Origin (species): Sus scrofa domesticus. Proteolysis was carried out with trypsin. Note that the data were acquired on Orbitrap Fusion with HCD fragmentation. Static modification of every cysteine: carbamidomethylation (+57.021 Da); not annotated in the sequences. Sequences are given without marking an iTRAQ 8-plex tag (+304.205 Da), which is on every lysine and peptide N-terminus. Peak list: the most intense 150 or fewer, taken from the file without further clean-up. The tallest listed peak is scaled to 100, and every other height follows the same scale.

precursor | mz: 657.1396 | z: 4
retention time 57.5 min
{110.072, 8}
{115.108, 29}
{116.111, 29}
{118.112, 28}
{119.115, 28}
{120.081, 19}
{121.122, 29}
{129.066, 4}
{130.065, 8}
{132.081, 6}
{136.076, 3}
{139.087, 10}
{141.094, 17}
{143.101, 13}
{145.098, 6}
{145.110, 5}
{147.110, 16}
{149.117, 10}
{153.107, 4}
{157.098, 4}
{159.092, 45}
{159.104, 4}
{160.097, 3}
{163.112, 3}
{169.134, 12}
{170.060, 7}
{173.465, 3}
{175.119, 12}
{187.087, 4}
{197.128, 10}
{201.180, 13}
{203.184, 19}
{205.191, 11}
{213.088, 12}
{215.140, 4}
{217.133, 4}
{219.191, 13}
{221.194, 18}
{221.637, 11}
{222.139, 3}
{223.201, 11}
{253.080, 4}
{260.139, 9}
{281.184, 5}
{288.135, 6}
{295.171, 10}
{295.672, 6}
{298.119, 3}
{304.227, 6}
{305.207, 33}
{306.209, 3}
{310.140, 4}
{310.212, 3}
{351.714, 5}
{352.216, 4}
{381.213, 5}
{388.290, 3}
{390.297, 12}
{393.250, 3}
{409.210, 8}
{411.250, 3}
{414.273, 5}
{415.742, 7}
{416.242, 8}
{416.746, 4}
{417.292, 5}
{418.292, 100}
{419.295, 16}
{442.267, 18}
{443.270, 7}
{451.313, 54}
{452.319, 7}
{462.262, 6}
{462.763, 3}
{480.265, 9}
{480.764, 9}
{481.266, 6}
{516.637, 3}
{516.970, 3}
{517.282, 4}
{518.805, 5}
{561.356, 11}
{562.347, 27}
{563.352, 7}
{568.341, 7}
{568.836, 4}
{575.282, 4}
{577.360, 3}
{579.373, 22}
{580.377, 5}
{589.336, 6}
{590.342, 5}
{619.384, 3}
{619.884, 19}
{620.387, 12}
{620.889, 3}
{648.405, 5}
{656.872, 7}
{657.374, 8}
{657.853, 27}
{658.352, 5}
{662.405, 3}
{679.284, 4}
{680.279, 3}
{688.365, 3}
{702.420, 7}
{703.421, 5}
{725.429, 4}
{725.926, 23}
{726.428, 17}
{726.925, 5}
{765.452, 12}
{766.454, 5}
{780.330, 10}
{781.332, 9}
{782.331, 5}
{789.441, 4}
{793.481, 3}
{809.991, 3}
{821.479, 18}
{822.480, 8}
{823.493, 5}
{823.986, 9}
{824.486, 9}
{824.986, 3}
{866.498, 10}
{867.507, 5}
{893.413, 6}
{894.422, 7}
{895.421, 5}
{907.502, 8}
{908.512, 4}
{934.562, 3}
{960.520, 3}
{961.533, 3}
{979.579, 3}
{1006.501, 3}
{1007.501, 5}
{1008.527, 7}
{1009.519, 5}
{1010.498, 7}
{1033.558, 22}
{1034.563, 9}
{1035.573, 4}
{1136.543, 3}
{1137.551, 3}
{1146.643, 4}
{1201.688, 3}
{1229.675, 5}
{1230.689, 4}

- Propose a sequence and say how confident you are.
  IPFSGKPDPVITWQK, probability 0.99

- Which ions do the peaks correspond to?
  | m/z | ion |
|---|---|
| 451.313 | y(1) +K |
| 579.373 | y(2) +Q |
| 765.452 | y(3) +W |
| 866.498 | y(4) +T |
| 979.579 | y(5) +I |
| 418.292 | b(1) +I |
| 662.405 | b(3) +PF |
| 619.884 | b(6)(2+) +SGK |
| 725.926 | b(8)(2+) +PD |
| 823.986 | b(10)(2+) +PV |
| 562.347 | y(2)-NH3 |
| 390.297 | a(1) |
| 310.140 | int. PDP |
| 310.212 | int. PVI |
| 577.360 | int. SGK |
| 821.479 | int. PFSGK |
| 159.092 | imm W |
| 115.108 | tag reporter |
| 116.111 | tag reporter |
| 118.112 | tag reporter |
| 119.115 | tag reporter |
| 121.122 | tag reporter |
| 160.097 | imm W isotope |
| 419.295 | b(1) isotope |
| 452.319 | y(1) isotope |
| 563.352 | y(2)-NH3 isotope |
| 580.377 | y(2) isotope |
| 620.387 | b(6)(2+) isotope |
| 620.889 | b(6)(2+) 2nd isotope |
| 726.428 | b(8)(2+) isotope |
| 726.925 | b(8)(2+) 2nd isotope |
| 766.454 | y(3) isotope |
| 822.480 | int. PFSGK isotope |
| 824.486 | b(10)(2+) isotope |
| 824.986 | b(10)(2+) 2nd isotope |
| 867.507 | y(4) isotope |

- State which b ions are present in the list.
  b1, b3, b6, b8 and b10.